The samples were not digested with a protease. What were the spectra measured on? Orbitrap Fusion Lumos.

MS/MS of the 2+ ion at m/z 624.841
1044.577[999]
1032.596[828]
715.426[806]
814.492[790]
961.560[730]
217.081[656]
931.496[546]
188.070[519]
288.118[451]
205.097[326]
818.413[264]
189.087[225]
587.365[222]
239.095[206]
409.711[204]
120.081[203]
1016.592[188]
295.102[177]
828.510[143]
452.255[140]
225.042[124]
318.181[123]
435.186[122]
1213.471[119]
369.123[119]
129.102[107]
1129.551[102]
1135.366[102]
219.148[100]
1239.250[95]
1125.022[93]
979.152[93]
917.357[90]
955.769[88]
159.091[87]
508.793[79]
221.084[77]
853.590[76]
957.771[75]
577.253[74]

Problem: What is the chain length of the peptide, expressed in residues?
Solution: It has 10 residues.

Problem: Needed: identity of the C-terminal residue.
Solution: That is tryptophan (W).

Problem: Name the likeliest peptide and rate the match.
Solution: SEAFVQRLLW
Posterior probability: 0.99
Close rivals: none in contention

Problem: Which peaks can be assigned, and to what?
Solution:
b9	1044.577
y8	1032.596
y5	715.426
y6	814.492
y7	961.560
b2	217.081
b8	931.496
b3	288.118
y1	205.097
b7	818.413
a2	189.087
y4	587.365
b7++	409.711
imm(F)	120.081
a9	1016.592
y2	318.181
b4	435.186
imm(W)	159.091

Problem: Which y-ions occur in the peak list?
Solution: y1, y2, y4, y5, y6, y7 and y8.